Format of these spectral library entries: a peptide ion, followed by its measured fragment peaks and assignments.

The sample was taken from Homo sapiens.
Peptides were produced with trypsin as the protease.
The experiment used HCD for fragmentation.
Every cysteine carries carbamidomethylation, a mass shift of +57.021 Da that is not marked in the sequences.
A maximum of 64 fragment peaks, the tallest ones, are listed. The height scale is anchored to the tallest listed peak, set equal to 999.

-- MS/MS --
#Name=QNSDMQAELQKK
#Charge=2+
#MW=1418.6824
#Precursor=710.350
mz,Abund,Ion
114.8624,18,
129.0957,16,
129.1028,217,y1-18
129.8376,17,
129.9891,16,
130.0868,30,y1-17
133.0440,20,
147.1131,119,y1
153.6842,19,
198.0889,31,
203.1019,26,
208.6003,26,
225.0999,47,b2-18
226.0830,114,b2-17
240.1349,44,
243.1102,61,b2
255.0196,39,
275.2097,128,y2
284.0104,49,
294.9527,117,
303.1346,28,
305.9919,58,
309.2334,29,
309.2734,32,
313.0254,54,
313.1137,31,b3-17
337.0242,372,
403.2687,121,y3
410.1281,48,
427.1593,55,b4-18
428.1428,311,b4-17
483.1872,49,
488.2699,48,y8^2+
516.3514,184,y4
545.7785,48,y9^2+
558.8156,118,
581.2978,36,
645.3929,141,y5
669.2307,42,
687.2439,40,b6-17
692.8380,131,
701.3466,542,p-18^2+
701.8406,999,p-17^2+
716.4318,269,y6
758.2794,59,b7-17
827.4728,72,
844.4914,44,y7
845.5039,50,
886.3455,46,b8-18
975.5323,164,y8
976.5557,51,
1090.5485,63,y9
1177.5903,206,y10
Probability: 99%

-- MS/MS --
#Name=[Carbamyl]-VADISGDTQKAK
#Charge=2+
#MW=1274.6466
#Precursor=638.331
mz,Abund,Ion
129.1021,972,y1-18
130.0861,80,y1-17
143.0815,583,b1
143.1180,84,
147.1128,145,y1
156.0768,152,
159.0917,216,
171.1129,120,
171.1492,150,
175.1189,200,
186.0871,67,
201.1232,212,y2-17
214.1184,198,b2
218.1499,91,y2
226.1186,100,
227.1133,114,
230.1138,67,TQ internal
230.1496,76,
239.1505,69,
240.1340,134,ISG-18 internal
244.1291,101,
246.1809,196,
249.1226,71,
254.1495,75,
257.1607,69,QK internal
258.1452,69,ISG internal
274.1875,60,
276.1348,57,
286.1397,402,
323.1713,114,
327.2030,95,
329.1453,460,b3
341.1816,93,
346.2449,181,y3
361.1347,72,SGDT internal
385.2194,71,
387.1869,64,ADIS internal
394.2079,128,
417.7183,73,y8^2+
444.2806,69,
445.2837,69,
471.1820,60,
474.2592,59,y9^2+
489.1931,91,
531.7739,57,y10^2+
567.2930,80,y11^2+
575.3501,222,y5
587.8130,87,
593.3376,59,
617.2863,76,
633.3631,57,
640.3264,65,
641.3325,132,
688.3269,167,
690.3770,112,y6
747.4001,319,y7
777.4088,72,
816.4152,58,y8-18
834.4311,999,y8
891.4520,112,
947.5143,219,y9
1062.5411,309,y10
1077.5286,91,
1133.5795,245,y11
Probability: 99%